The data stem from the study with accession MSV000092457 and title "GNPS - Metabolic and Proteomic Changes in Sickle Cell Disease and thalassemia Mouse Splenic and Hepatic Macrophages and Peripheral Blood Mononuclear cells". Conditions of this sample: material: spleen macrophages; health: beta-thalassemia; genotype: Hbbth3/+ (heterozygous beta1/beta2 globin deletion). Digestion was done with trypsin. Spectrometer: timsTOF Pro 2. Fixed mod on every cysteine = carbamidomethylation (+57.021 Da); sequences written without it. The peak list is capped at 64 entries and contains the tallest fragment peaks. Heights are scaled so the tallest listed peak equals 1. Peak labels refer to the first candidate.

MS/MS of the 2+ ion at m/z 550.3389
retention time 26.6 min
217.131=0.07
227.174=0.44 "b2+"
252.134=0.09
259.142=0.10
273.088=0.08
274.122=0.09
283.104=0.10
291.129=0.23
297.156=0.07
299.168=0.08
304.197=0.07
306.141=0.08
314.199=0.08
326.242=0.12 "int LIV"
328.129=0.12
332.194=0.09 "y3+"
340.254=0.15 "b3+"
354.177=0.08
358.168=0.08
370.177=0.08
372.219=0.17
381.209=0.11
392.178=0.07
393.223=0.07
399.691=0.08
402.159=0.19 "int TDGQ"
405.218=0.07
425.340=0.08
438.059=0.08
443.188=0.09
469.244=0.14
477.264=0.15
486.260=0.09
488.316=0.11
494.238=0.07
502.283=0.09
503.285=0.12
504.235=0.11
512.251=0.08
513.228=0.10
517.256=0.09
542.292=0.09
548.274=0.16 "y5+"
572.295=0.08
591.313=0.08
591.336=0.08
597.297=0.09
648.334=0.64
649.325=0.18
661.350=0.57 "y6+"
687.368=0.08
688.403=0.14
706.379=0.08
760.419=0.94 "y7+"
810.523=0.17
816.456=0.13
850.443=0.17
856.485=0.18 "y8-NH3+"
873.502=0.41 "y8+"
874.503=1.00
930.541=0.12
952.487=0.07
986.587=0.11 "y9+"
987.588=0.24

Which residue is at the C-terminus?
Lysine (K)

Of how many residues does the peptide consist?
The peptide has 10 residues.

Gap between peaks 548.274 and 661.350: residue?
Measured gap 113.076 versus residue mass 113.084: a match to leucine or isoleucine (L/I).

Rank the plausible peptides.
ILIVITDGQK, confident
Likely interfering peptide: LLIIGNSSVGK (2+), giving y5+ (477.264) | y7+ (648.334) | y9+ (874.503) | y10+ (987.588)